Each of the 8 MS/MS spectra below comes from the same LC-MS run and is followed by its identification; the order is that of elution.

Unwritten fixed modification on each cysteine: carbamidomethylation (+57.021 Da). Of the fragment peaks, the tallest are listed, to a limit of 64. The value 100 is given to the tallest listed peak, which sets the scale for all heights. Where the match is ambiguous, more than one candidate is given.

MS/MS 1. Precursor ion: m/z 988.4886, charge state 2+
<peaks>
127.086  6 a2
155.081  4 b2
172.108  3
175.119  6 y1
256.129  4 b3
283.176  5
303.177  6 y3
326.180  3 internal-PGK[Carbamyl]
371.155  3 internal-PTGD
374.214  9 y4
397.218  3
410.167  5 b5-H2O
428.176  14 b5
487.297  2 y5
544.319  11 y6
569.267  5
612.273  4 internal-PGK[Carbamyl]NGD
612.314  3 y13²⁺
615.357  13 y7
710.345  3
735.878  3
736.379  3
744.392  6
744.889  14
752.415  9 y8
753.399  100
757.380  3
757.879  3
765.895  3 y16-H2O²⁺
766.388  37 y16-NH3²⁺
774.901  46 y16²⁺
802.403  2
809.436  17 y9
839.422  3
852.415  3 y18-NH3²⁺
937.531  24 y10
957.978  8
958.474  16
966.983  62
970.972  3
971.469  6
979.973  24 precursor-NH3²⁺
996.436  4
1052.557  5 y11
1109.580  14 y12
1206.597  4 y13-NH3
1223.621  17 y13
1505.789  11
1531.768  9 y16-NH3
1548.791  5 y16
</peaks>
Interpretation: GPTGDPGK[Carbamyl]NGDKGHAGLAGAR - 85%; alternatively [Carbamyl]-GPTGDPGKNGDKGHAGLAGAR - 15%
These differ only in where the modification sits.
Modifications: carbamylation on K8
Monoisotopic mass: 1974.9620 Da
Protein match: Collagen alpha-2(I) chain (COL1A2, P08123)
Position in protein: 499-519

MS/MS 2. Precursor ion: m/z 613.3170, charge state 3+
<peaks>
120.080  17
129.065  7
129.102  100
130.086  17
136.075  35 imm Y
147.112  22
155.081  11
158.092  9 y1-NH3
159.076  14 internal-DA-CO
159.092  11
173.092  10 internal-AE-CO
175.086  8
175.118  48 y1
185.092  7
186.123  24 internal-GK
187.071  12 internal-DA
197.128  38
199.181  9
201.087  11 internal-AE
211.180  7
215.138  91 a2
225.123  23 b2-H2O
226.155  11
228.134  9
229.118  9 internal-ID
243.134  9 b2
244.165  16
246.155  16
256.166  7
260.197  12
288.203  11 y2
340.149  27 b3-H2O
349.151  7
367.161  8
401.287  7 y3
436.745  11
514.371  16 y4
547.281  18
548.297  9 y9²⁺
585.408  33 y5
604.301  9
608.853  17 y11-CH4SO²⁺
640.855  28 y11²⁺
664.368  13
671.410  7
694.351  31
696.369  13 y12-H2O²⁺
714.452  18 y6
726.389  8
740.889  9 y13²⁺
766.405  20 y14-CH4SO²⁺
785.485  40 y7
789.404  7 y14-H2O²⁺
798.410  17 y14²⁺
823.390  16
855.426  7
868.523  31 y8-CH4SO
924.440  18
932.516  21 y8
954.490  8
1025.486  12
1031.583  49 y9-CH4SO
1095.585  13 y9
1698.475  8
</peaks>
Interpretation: EIDAEGKYM[Oxidation]AEALLLR - 99%
Modifications: oxidation on M9
Monoisotopic mass: 1836.9292 Da
Protein match: Mitochondrial import receptor subunit TOM70 (TOMM70, O94826)
Position in protein: 320-335

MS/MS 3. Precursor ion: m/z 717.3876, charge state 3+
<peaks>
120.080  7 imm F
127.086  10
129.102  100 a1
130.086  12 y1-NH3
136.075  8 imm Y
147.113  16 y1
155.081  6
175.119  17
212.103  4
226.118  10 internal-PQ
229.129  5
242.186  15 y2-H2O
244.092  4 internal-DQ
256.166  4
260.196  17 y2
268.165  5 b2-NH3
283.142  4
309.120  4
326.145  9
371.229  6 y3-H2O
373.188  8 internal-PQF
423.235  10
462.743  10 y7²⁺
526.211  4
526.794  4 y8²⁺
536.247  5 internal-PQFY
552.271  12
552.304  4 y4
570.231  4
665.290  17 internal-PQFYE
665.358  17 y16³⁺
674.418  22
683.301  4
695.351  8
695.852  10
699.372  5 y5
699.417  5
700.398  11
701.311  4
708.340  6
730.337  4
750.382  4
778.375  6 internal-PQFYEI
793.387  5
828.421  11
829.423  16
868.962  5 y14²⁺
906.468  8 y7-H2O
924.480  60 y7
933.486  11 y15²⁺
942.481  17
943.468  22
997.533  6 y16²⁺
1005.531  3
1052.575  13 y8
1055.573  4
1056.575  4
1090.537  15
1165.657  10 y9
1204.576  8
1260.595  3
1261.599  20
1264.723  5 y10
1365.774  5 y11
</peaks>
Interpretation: [Carbamyl]-LKEDQQTVLKPQFYEIK - 99%
Modifications: carbamylation on the N-terminus
Monoisotopic mass: 2149.1419 Da
Protein match: Nucleolar protein 10 (NOL10, Q9BSC4)
Position in protein: 580-596

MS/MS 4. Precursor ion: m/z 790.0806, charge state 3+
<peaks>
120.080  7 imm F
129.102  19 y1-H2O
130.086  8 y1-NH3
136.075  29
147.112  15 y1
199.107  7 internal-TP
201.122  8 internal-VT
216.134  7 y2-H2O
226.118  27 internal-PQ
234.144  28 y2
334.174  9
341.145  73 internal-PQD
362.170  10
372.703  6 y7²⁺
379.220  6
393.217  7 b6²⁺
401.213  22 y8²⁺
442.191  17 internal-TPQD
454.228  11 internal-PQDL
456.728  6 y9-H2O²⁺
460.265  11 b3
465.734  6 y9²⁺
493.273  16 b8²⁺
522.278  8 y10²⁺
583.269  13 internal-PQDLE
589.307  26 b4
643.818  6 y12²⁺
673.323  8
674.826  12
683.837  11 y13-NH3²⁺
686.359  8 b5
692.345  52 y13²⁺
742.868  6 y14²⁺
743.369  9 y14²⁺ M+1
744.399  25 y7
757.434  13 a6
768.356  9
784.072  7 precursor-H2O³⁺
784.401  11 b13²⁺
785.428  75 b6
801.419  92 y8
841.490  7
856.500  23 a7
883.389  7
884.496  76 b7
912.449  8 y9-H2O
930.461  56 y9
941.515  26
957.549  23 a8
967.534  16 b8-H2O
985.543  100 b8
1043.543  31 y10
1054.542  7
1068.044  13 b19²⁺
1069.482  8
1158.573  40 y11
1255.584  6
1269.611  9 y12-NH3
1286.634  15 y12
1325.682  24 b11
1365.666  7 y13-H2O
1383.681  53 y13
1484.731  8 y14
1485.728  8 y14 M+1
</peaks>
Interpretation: [Carbamyl]-FLREPVVTPQDLEGPGRAESK - 99%
Modifications: carbamylation on the N-terminus
Monoisotopic mass: 2367.2183 Da
Protein match: Microtubule-associated protein 1S (MAP1S, Q66K74)
Position in protein: 453-473

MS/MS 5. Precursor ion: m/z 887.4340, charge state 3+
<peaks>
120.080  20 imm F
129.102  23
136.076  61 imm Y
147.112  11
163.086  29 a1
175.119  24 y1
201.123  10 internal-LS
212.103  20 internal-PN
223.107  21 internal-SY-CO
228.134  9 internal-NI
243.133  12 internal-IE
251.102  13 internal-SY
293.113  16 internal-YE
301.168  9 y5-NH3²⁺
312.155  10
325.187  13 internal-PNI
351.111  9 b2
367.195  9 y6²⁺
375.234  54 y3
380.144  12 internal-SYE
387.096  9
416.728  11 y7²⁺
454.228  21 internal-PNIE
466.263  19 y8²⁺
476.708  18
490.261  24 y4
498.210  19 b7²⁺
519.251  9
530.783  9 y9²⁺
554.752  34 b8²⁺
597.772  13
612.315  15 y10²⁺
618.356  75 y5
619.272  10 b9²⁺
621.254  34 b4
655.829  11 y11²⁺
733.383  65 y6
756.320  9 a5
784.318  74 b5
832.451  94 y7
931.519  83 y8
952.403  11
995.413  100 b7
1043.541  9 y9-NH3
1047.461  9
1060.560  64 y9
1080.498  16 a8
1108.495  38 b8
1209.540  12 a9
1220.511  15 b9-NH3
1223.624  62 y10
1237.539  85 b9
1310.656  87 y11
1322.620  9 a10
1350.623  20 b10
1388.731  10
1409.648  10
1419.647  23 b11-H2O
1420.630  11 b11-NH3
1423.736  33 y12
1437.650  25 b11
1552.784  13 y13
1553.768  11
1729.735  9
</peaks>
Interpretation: [Carbamyl]-FCNRYPNIELSYEVVDKDSIR - 99%
Modifications: carbamylation on the N-terminus
Monoisotopic mass: 2659.2701 Da
Protein match: U5 small nuclear ribonucleoprotein 200 kDa helicase (SNRNP200, O75643)
Position in protein: 2010-2030

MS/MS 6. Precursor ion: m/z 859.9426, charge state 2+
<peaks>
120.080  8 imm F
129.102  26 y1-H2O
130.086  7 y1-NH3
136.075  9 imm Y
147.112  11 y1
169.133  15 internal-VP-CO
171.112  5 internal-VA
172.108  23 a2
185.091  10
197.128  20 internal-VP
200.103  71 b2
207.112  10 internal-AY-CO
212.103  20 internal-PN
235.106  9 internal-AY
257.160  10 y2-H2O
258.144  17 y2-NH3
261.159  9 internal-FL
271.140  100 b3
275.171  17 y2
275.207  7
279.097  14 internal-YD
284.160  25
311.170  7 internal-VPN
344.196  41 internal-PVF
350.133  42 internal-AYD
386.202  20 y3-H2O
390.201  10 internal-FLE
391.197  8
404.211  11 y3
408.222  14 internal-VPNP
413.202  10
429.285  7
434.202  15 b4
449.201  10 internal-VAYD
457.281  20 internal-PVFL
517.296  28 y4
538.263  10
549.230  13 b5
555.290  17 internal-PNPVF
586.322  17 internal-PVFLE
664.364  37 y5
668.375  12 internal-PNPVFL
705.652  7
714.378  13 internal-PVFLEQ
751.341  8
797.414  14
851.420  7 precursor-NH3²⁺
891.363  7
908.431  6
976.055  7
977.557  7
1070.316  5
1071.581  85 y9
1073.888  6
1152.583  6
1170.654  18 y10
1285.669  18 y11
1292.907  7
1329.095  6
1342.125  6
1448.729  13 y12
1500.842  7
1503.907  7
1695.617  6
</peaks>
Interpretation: [Carbamyl]-GVAYDVPNPVFLEQK - 99%
Modifications: carbamylation on the N-terminus
Monoisotopic mass: 1717.8675 Da
Protein match: Lanosterol 14-alpha demethylase (CYP51A1, Q16850)
Position in protein: 148-162

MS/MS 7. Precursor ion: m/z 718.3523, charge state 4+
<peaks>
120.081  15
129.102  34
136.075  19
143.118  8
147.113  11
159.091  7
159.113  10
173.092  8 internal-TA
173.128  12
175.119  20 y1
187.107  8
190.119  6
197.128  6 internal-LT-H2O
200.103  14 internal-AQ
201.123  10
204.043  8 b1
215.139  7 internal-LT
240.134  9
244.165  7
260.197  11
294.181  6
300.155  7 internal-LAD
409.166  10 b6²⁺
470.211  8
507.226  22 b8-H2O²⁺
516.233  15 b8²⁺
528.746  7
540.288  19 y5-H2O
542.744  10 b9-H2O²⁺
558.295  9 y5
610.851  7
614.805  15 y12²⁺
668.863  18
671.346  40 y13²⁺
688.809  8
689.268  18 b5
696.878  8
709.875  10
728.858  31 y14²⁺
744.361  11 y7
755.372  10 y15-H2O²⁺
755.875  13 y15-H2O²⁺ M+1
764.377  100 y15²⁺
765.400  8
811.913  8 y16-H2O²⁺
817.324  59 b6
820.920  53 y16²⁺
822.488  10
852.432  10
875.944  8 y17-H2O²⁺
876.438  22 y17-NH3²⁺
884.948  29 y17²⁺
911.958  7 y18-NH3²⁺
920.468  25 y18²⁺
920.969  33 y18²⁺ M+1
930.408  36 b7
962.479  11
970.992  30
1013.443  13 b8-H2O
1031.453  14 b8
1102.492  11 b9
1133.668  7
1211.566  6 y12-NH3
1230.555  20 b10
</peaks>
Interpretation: [Carbamyl]-CDRVDQLTAQLADLAARGEGESPQAR - 99%
Modifications: carbamylation on the N-terminus
Monoisotopic mass: 2869.3737 Da
Protein match: Vinculin (VCL, P18206)
Position in protein: 545-570

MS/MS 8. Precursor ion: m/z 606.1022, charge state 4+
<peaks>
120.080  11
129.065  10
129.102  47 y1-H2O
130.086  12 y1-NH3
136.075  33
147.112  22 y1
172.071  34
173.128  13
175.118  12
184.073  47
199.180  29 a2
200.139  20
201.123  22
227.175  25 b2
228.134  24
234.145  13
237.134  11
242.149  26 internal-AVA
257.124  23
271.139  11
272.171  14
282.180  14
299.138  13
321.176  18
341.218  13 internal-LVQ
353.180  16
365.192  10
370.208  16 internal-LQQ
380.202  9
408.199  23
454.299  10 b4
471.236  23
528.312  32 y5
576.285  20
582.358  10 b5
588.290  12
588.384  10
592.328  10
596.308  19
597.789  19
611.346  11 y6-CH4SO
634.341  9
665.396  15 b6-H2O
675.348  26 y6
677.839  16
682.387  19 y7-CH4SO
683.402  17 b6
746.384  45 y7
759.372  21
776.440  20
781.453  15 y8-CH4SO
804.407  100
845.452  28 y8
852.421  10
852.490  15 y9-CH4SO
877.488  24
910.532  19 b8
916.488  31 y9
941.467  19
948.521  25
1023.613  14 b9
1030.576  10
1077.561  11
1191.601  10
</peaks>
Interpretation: ILVQQTLNILQQLAVAM[Oxidation]GPNIK - 99%
Modifications: oxidation on M17
Monoisotopic mass: 2420.3825 Da
Protein match: Cytoskeleton-associated protein 5 (CKAP5, Q14008)
Position in protein: 915-936

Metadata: The sample material stems from Homo sapiens. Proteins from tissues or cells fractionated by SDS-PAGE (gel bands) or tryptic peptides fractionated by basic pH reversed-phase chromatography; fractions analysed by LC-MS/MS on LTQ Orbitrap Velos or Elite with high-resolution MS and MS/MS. Conditions of this sample: clinical group: histologically normal; time: fetal; material: testis; extract: basic reversed-phase peptide fractionation; method: basic reversed-phase fractionation, LTQ Orbitrap Elite; fraction: 07. Digestion: trypsin. Ion dissociation was performed by HCD.